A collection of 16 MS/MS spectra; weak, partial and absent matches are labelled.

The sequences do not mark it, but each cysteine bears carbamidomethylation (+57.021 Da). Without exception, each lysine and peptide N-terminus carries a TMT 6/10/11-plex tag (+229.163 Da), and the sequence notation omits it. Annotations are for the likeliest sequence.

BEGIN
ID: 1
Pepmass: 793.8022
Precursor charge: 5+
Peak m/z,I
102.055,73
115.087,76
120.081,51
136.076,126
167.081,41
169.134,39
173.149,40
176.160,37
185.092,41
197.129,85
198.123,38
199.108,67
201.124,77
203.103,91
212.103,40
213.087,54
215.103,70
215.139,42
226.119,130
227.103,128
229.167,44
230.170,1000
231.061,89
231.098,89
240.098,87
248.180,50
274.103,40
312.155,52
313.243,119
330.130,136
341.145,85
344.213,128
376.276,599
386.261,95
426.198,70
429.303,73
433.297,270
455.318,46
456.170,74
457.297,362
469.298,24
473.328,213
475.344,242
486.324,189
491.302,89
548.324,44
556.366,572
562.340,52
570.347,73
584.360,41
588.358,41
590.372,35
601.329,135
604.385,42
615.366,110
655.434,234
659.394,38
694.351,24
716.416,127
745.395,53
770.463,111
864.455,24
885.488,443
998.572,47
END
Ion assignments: -
ID: unassigned
Measured neutral mass: 3963.975 Da

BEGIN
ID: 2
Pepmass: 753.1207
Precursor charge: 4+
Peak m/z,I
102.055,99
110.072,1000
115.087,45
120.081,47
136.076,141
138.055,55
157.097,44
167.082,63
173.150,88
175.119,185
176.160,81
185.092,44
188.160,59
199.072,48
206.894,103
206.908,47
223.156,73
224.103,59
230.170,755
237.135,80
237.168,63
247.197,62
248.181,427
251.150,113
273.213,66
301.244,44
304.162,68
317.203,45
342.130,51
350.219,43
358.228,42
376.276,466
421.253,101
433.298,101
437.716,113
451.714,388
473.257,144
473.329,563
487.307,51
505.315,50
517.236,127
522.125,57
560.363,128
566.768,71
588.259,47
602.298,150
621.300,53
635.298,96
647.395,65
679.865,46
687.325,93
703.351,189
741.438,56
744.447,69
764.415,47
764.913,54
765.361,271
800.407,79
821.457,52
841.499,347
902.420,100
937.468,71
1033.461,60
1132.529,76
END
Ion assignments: -
ID: not identified
Measured neutral mass: 3008.454 Da

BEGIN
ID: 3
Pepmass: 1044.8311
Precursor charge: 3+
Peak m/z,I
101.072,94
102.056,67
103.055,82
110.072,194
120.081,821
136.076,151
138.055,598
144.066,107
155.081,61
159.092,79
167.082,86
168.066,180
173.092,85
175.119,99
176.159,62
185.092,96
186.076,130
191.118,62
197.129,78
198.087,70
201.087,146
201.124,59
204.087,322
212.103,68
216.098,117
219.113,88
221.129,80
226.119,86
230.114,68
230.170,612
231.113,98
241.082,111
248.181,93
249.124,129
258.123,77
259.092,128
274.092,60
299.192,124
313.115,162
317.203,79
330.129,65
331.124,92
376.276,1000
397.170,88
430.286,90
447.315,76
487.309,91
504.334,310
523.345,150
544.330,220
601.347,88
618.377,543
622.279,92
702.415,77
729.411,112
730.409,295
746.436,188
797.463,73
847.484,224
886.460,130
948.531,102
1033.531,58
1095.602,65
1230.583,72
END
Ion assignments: -
ID: not identified
Measured neutral mass: 3131.471 Da

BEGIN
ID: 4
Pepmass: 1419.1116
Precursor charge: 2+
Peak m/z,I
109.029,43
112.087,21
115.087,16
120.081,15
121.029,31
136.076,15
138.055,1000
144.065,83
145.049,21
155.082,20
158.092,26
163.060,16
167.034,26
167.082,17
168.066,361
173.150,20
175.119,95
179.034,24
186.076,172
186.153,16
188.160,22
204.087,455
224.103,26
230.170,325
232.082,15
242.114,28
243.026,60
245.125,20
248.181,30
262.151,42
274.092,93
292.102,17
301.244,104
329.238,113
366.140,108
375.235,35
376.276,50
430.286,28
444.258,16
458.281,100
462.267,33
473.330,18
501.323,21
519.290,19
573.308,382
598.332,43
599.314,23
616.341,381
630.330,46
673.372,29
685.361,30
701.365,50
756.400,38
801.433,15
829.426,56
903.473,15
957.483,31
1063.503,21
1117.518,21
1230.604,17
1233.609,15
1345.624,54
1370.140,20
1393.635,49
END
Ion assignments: -
ID: no peptide assigned
Measured neutral mass: 2836.209 Da

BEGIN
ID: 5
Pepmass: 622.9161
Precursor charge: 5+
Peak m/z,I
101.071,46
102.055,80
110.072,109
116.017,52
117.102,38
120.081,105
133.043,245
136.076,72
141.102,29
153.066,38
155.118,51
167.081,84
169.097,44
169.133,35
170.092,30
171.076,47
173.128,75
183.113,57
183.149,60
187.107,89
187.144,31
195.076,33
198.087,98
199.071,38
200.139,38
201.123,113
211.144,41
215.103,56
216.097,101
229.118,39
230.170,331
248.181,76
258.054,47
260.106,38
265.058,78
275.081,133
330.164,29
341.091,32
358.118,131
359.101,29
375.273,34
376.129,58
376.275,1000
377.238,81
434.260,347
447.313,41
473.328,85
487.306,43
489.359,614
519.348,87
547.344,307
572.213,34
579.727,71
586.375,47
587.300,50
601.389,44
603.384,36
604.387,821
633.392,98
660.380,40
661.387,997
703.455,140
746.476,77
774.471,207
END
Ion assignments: -
ID: unknown
Measured neutral mass: 3109.544 Da

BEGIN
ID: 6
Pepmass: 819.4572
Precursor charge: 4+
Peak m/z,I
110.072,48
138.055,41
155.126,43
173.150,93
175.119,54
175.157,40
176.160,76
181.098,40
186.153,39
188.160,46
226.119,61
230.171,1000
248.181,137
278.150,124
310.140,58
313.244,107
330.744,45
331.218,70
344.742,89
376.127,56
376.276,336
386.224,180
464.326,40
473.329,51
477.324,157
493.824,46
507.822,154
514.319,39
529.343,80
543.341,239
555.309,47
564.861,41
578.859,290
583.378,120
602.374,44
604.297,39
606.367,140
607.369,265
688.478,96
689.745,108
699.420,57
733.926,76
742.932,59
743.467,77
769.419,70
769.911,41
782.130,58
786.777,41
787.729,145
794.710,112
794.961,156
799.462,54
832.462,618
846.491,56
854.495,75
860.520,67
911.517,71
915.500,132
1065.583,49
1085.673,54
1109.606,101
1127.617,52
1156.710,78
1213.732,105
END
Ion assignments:
376.276,y1 +K
477.324,y2 +T
606.367,y3 +E
832.462,y5 +PE
604.297,y8^2 +PPT(ph)
331.218,b1 +T
688.478,b2 +K
344.742,b2^2
507.822,b5^2 +PTQ
1085.673,b6 +A
543.341,b6^2
1156.710,b7 +A
578.859,b7^2
1213.732,b8 +G
607.369,b8^2
742.932,b11^2 +PSS
689.745,b14^3 +PQK
915.500,y6-H3PO4
1109.606,y8-H3PO4
555.309,y8-H3PO4^2
733.926,b11-H2O^2
794.710,parent-H3PO4^4
226.119,internal-PQ
376.127,internal-PPT(ph)
583.378,internal-PQK
854.495,internal-PSSPQK
230.171,intact tag
794.961,parent-H3PO4^4+i
ID: TKPTQAAGPSSPQKPPT(ph)PEETK at M+1, 0.85; TKPTQAAGPSS(ph)PQKPPTPEETK at M+1, 0.10
Too few site-determining ions to place the modification firmly.
Explained intensity: 67%
Bonds covered: 12 of 21
Source protein: DNA repair protein XRCC1 (XRCC1, P18887)
Measured neutral mass: 3273.800 Da (M+1 peak)
Stretches of unproven order: P3-Q5, P9-S11, P12-K14, P15-T17, P18-E19

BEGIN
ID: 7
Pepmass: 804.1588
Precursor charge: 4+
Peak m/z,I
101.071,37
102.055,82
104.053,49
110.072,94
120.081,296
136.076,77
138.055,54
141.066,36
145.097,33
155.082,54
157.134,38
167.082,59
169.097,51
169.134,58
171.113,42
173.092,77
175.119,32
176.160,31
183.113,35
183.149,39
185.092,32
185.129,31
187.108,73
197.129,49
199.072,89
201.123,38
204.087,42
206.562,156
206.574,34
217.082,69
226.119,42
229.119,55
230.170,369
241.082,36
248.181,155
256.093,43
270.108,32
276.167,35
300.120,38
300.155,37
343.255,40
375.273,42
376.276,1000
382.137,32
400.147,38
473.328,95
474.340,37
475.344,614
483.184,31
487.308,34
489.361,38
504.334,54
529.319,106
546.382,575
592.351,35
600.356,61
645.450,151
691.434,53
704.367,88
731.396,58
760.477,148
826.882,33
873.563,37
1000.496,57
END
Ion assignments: -
ID: none found
Measured neutral mass: 3212.606 Da

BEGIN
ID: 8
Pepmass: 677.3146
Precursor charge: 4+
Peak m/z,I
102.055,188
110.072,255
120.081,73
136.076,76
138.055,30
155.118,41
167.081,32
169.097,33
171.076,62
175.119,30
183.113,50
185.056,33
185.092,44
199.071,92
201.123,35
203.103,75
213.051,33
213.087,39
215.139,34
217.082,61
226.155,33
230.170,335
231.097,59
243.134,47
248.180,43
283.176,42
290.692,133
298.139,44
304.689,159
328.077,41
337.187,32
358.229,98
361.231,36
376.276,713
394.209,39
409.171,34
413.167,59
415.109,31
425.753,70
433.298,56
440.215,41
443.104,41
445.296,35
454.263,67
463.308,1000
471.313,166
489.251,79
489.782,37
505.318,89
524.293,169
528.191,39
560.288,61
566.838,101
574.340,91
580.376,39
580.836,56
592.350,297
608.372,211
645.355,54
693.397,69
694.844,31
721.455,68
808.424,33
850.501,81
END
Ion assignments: -
ID: no peptide assigned
Measured neutral mass: 2705.229 Da

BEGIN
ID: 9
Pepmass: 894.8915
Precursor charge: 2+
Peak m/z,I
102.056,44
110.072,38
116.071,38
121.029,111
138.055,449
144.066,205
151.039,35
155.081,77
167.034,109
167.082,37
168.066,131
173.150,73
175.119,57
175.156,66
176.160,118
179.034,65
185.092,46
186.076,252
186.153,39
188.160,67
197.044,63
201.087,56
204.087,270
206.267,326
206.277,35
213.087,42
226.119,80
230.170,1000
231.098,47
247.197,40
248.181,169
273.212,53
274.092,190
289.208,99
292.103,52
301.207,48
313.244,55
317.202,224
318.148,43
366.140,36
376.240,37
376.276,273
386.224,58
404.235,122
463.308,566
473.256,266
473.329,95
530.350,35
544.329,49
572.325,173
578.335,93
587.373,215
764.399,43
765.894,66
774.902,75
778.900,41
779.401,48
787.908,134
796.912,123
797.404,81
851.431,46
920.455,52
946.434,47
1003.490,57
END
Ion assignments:
376.276,y1 +K
463.308,y2 +S
578.335,y3 +D
764.399,y5 +GE
851.431,y6 +S
317.202,b1 +S
404.235,b2 +S
920.455,y7-H3PO4
386.224,b2-H2O
473.256,b3-H3PO4
572.325,b4-H3PO4
289.208,a1
376.240,a2
102.056,E immonium
230.170,intact tag
ID: SSS(ph)VTS(ph)SGEDSK, 0.70; SSSVT(ph)S(ph)SGEDSK, 0.10; SSS(ph)VT(ph)SSGEDSK, 0.05
Too few site-determining ions to place the modification firmly.
Source protein: Bromodomain and WD repeat-containing protein 1 (BRWD1, Q9NSI6)
Measured neutral mass: 1787.768 Da

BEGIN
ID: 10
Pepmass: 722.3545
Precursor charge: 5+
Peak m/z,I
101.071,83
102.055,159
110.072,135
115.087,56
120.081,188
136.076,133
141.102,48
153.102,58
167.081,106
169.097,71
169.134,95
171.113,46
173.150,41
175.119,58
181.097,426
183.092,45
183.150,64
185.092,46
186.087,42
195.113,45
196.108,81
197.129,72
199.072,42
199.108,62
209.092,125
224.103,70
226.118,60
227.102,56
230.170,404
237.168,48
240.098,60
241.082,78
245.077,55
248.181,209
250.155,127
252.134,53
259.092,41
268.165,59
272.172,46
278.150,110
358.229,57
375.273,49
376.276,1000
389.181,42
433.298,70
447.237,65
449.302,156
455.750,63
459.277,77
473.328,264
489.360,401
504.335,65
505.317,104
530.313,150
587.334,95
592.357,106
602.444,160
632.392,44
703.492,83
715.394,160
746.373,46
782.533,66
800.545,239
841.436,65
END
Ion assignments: -
ID: not identified
Measured neutral mass: 3606.736 Da

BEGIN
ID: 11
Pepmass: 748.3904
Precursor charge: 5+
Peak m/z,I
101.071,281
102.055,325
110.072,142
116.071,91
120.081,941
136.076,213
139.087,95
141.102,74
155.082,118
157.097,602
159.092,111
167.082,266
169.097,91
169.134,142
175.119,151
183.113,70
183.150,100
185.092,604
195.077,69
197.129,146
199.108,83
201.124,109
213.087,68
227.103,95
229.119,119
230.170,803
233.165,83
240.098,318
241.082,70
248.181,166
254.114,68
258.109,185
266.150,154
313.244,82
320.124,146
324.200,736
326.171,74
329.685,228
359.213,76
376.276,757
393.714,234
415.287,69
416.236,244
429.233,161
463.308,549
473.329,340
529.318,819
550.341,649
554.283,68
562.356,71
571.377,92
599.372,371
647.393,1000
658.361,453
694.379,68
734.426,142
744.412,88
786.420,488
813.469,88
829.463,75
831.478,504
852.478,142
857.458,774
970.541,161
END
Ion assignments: -
ID: no peptide assigned
Measured neutral mass: 3736.916 Da

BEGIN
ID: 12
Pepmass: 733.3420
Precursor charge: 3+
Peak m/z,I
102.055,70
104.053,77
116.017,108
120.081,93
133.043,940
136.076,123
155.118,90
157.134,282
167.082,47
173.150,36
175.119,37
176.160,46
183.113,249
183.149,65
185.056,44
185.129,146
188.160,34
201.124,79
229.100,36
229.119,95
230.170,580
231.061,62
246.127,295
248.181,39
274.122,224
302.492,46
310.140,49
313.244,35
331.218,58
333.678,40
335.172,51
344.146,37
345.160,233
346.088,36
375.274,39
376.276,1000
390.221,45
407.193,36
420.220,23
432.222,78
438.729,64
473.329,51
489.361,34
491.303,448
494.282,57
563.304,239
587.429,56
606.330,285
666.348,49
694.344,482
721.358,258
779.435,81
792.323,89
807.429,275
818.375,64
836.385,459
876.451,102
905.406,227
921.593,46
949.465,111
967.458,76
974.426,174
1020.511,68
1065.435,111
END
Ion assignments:
376.276,y1 +K
491.303,y2 +D
606.330,y3 +D
721.358,y4 +D
836.385,y5 +D
949.465,y6 +I
1020.511,y7 +A
331.218,b1 +T
494.282,b2 +Y
792.323,b4 +S(ph)M
905.406,b5 +I
1065.435,b6 +C
818.375,y5-H2O
563.304,b3-H3PO4
694.344,b4-H3PO4
807.429,b5-H3PO4
967.458,b6-H3PO4
157.134,internal-LA-CO
185.129,internal-LA
201.124,internal-ID-CO
229.119,internal-ID
231.061,internal-DD
246.127,internal-IC-CO
274.122,internal-IC
344.146,internal-IDD
345.160,internal-CLA
346.088,internal-DDD
104.053,M immonium
133.043,C(cam) immonium
136.076,Y immonium
230.170,intact tag
ID: TYS(ph)MICLAIDDDDK, 0.99
Explained intensity: 78%
Bonds covered: 12 of 13
Source protein: Rhophilin-2 (RHPN2, Q8IUC4)
Measured neutral mass: 2197.004 Da
Stretches of unproven order: S3-M4

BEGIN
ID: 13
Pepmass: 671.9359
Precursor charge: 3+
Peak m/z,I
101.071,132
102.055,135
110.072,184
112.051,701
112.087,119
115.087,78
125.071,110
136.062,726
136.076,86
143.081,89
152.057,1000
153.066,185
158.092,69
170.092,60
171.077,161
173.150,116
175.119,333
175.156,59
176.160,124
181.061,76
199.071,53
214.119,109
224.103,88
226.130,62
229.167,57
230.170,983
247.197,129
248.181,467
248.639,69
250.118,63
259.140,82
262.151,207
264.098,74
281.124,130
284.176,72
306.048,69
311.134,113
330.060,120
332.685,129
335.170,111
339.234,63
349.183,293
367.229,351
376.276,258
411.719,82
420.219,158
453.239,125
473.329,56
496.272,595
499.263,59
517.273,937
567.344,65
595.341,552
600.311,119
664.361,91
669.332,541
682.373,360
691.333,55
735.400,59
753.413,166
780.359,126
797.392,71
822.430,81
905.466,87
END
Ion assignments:
175.119,y1 +R
262.151,y2 +S
349.183,y3 +S
420.219,y4 +A
517.273,y5 +P
259.140,y5^2
367.229,b1 +H
496.272,b2 +E
248.639,b2^2
595.341,b3 +V
682.373,b4 +S
753.413,b5 +A
158.092,y1-NH3
499.263,y5-H2O
600.311,y6-H3PO4
664.361,b4-H2O
332.685,b4-H2O^2
735.400,b5-H2O
822.430,b6-H3PO4
411.719,b6-H3PO4^2
339.234,a1
567.344,a3
101.071,Q immonium
102.055,E immonium
110.072,H immonium
112.087,R-NH3 immonium
230.170,intact tag
ID: HEVSAS(ph)TQS(ph)T(ph)PASSR, 0.55; HEVSAS(ph)T(ph)QST(ph)PASSR, 0.25; HEVSAST(ph)QS(ph)T(ph)PASSR, 0.10
Too few site-determining ions to place the modification firmly.
Source protein: Spectrin beta chain, non-erythrocytic 1 (SPTBN1, Q01082)
Measured neutral mass: 2012.786 Da

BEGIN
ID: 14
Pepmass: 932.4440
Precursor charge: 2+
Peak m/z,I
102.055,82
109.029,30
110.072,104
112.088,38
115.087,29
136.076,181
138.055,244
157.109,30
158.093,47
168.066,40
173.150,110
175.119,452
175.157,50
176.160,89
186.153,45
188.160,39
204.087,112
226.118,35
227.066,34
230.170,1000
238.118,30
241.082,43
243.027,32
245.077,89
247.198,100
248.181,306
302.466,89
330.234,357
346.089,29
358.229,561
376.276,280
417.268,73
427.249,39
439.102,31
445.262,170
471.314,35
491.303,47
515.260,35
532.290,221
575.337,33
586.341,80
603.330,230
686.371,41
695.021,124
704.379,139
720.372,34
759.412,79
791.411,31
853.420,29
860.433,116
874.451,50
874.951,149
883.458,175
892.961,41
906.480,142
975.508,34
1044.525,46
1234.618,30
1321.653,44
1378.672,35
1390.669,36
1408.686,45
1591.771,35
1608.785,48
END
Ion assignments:
175.119,y1 +R
759.412,y9
906.480,y10 +F
358.229,b1 +Q
445.262,b2 +S
532.290,b3 +S
603.330,b4 +A
704.379,b5 +T
791.411,b6 +S
157.109,y1-H2O
158.093,y1-NH3
975.508,y11-H3PO4
1321.653,y15-H3PO4
1408.686,y16-H3PO4
427.249,b2-H2O
686.371,b5-H2O
860.433,b7-H3PO4
1234.618,b11-H3PO4
330.234,a1
417.268,a2
575.337,a4
883.458,parent-H3PO4^2
112.088,R-NH3 immonium
230.170,intact tag
ID: QSSATSS(ph)FGGLGGGSVR, 0.95
Explained intensity: 57%
Bonds covered: 9 of 16
Source protein: Keratin, type I cytoskeletal 19 (KRT19, P08727)
Measured neutral mass: 1862.873 Da
Stretches of unproven order: G9-V16

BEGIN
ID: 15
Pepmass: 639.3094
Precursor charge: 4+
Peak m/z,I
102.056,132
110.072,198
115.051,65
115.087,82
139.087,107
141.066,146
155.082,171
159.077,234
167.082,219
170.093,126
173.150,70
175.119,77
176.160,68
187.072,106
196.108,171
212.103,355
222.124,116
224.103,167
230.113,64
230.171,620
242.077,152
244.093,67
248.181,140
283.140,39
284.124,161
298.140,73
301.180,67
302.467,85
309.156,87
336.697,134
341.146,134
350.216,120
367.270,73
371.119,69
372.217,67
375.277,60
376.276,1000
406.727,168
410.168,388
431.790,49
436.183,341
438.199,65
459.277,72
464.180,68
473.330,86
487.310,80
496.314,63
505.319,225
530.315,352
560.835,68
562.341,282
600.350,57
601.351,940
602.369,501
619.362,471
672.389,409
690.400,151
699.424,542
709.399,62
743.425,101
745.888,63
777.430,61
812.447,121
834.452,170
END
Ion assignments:
376.276,y1 +K
505.319,y2 +E
562.341,y3 +G
619.362,y4 +G
690.400,y5 +A
777.430,y6 +S
834.452,y7 +G
459.277,b3 +AAS
530.315,b4 +A
601.351,b5 +A
672.389,b6 +A
743.425,b7 +A
487.310,y2-H2O
301.180,y4-H2O^2
336.697,y5-H2O^2
812.447,b8-H3PO4
212.103,internal-GPG
230.113,internal-ASA
244.093,internal-GEG
284.124,internal-PGE
309.156,internal-PGPG
341.146,internal-GPGE
438.199,internal-PGPGE
102.056,E immonium
230.171,intact tag
ID: AASAAAAS(ph)AASGSPGPGEGSAGGEK, 0.70; AASAAAASAASGS(ph)PGPGEGSAGGEK, 0.20; AASAAAASAAS(ph)GSPGPGEGSAGGEK, 0.05
Too few site-determining ions to place the modification firmly.
Source protein: Transcription intermediary factor 1-beta (TRIM28, Q13263)
Measured neutral mass: 2553.208 Da

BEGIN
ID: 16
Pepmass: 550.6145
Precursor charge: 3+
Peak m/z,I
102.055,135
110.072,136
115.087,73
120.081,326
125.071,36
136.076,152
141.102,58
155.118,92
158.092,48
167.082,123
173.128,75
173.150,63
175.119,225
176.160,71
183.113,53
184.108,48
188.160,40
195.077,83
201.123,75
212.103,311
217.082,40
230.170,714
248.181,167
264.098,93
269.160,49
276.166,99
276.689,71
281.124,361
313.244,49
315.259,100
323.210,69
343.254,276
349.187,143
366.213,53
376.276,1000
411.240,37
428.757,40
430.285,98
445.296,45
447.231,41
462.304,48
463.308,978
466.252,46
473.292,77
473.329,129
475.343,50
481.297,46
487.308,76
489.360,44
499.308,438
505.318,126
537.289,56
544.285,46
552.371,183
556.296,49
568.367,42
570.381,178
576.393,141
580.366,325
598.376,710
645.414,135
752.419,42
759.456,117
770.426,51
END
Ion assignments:
376.276,y1 +K
463.308,y2 +S
576.393,y3 +L
343.254,b1 +I
430.285,b2 +S
445.296,y2-H2O
645.414,y4-H3PO4
323.210,y4-H3PO4^2
759.456,y5-H3PO4
428.757,y6-H3PO4^2
499.308,b3-H3PO4
598.376,b4-H3PO4
315.259,a1
173.128,internal-LS-CO
183.113,internal-LS-H2O
184.108,internal-PN-CO
201.123,internal-LS
212.103,internal-PN
230.170,intact tag
ID: ISS(ph)VPNS(ph)LSK, 0.95
Explained intensity: 55%
Bonds covered: 5 of 9
Source protein: DENN domain-containing protein 4C (DENND4C, Q5VZ89)
Measured neutral mass: 1648.822 Da
Stretches of unproven order: S3-S7

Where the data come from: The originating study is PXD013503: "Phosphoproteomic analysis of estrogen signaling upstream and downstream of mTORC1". The biological material was derived from Homo sapiens. Analysis was carried out on Q Exactive.